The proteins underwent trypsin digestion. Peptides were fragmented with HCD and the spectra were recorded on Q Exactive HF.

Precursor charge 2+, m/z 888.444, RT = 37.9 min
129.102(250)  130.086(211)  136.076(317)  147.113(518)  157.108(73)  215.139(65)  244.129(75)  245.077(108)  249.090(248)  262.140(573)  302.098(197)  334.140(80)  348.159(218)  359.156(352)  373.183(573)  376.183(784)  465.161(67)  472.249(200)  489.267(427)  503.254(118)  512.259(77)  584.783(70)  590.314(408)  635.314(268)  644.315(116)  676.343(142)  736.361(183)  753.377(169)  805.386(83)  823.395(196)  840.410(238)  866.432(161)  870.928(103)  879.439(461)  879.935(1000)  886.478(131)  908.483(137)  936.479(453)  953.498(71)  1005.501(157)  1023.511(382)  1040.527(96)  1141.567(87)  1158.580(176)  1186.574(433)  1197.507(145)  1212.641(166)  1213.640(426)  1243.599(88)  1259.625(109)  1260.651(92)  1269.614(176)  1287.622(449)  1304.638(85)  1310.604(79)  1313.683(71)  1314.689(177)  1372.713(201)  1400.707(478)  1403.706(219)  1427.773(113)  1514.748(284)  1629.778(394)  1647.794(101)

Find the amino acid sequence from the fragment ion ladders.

The 2+ precursor at m/z 888.444 corresponds to a neutral mass of 1774.873 Da.

Starting from water plus a proton (19.018), the y series reads from the C-terminus:
y1 147.113: +128.095 = K
y2 262.140: +115.027 = D
y3 376.183: +114.043 = N
y4 489.267: +113.084 = L/I
y5 590.314: +101.047 = T
y6 753.377: +163.063 = Y
y7 840.410: +87.033 = S
y8 953.498: +113.088 = L/I
y9 1040.527: +87.029 = S
y10 1141.567: +101.040 = T
y11 1304.638: +163.071 = Y
y12 1403.706: +99.068 = V
Subtracting the last y ion from MH+: 372.17 = a mass that would fit W + W

Start at 1.007 (a proton) and follow the b series from the N-terminus:
b(n) 373.183: +372.176 = a mass that would fit W + W
b(n) 472.249: +99.066 = V
b(n) 635.314: +163.065 = Y
b(n) 736.361: +101.047 = T
b(n) 823.395: +87.034 = S
b(n) 936.479: +113.084 = L/I
b(n) 1023.511: +87.032 = S
b(n) 1186.574: +163.063 = Y
b(n) 1287.622: +101.048 = T
b(n) 1400.707: +113.085 = L/I
b(n) 1514.748: +114.041 = N
b(n) 1629.778: +115.030 = D
Remainder from the last b ion to MH+ minus water: 128.09 = K

What the steps support is (372.176 Da)VYTSLSYTLNDK; they leave the rest open. Mass does not tell L from I, so L stands for either.

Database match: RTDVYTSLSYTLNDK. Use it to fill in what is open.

RTD accounts for the 372.176 gap (calc. 372.176).
The whole peptide comes to 1774.874 Da, against 1774.873 measured.

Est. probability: 0.99
Peak identities: y1-H2O+ = 129.102; y1-NH3+ = 130.086; Y immonium = 136.076; y1+ = 147.113; TL internal = 215.139; y2-H2O+ = 244.129; y2+ = 262.140; y3-NH3+ = 359.156; b3+ = 373.183; y3+ = 376.183; b4+ = 472.249; y4+ = 489.267; b9-H2O++ = 503.254; b9++ = 512.259; b10-H2O++ = 584.783; y5+ = 590.314; b5+ = 635.314; b11++ = 644.315; b6+ = 736.361; y6+ = 753.377; b7-H2O+ = 805.386; b7+ = 823.395; y7+ = 840.410; parent-H2O++ = 879.439; parent-NH3++ = 879.935; a8+ = 908.483; b8+ = 936.479; y8+ = 953.498; b9-H2O+ = 1005.501; b9+ = 1023.511; y9+ = 1040.527; y10+ = 1141.567; a10+ = 1158.580; b10+ = 1186.574; a11+ = 1259.625; b11-H2O+ = 1269.614; b11+ = 1287.622; y11+ = 1304.638; a12+ = 1372.713; b12+ = 1400.707; y12+ = 1403.706; b13+ = 1514.748; b14+ = 1629.778
Probably co-isolated: TM[Oxidation]VITPTQPLPPGSYR/2 at m/z 887.47, with b2+ = 249.090; b3+ = 348.159; y6+ = 676.343; y8+ = 886.478; y11+ = 1212.641; y12+ = 1313.683